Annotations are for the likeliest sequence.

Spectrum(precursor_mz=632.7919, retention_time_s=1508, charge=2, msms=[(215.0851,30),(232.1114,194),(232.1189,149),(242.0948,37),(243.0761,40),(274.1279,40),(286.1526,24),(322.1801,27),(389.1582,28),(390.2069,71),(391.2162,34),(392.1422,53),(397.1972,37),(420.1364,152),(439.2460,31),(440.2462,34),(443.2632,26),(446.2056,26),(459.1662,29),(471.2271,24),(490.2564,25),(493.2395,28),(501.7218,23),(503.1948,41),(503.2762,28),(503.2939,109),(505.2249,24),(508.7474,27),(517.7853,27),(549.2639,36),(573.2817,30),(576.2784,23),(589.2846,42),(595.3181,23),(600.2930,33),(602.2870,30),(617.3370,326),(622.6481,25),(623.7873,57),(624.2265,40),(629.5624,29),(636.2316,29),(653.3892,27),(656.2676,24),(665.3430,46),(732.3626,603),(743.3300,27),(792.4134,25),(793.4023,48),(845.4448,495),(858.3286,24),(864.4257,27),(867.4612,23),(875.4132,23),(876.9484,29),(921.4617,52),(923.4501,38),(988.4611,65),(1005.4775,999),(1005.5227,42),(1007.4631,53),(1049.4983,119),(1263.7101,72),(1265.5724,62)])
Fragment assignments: 390.2069 y4, 503.2939 y5, 617.3370 y6, 732.3626 y7, 845.4448 y8, 1005.4775 y9, 420.1364 b3, 286.1526 y3-NH3, 988.4611 y9-NH3, 242.0948 b2-H2O, 232.1114 a2, 392.1422 a3, 623.7873 precursor-H2O++, 503.1948 internal C[Carbamidomethyl]LDN
Proposed peptides: {"C[Carbamidomethyl]VC[Carbamidomethyl]LDNLSGAR": "almost certain"}
PTMs: carbamidomethylation on C1 and carbamidomethylation on C3
Chemical formula: C49H85N17O18S2
Calculated mass: 1263.5700 Da
Matched intensity: 64%
Bond coverage: 6 of 10
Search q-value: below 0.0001

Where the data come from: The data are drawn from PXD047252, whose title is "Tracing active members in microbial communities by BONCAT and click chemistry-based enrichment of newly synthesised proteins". The study covers Saccharomyces cerevisiae and Escherichia coli str. K-12 substr. W3110. Recorded for this sample: extract: newly synthesised protein eluate (amino acid-blocked streptavidin beads). The sample was digested using trypsin. Analysis was carried out on Bruker Daltonics timsTOF series.